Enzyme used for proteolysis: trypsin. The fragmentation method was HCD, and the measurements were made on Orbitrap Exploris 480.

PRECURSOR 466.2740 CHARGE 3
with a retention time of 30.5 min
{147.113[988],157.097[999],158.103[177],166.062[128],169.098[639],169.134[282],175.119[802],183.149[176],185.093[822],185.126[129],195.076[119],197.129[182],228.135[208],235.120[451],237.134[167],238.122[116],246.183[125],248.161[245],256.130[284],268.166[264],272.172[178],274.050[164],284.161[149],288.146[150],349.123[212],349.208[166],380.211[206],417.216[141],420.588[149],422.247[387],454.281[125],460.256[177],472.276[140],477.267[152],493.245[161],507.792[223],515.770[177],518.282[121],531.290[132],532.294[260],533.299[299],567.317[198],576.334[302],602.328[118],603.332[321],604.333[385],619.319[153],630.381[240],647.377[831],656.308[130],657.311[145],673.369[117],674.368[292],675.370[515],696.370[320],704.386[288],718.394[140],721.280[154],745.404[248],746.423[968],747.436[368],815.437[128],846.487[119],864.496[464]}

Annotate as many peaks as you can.
- 147.11: y1 +K
- 246.18: y2 +V
- 864.50: y8
- 420.59: y12^3+
- 235.12: b2 +HP
- 380.21: b7^2+
- 846.49: y8-18
- 288.15: b3-18
- 532.29: b10-17^2+
- 567.32: b11-18^2+

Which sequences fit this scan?
- HPAVKPEHLAAVK: 99%
Probably mixed in: SPAAAAAVDR, charge 2, m/z 464.75; its peaks: y1 175.12, b2 185.09, b3 256.13, y4 460.26, y5 531.29, y6 602.33, y7 673.37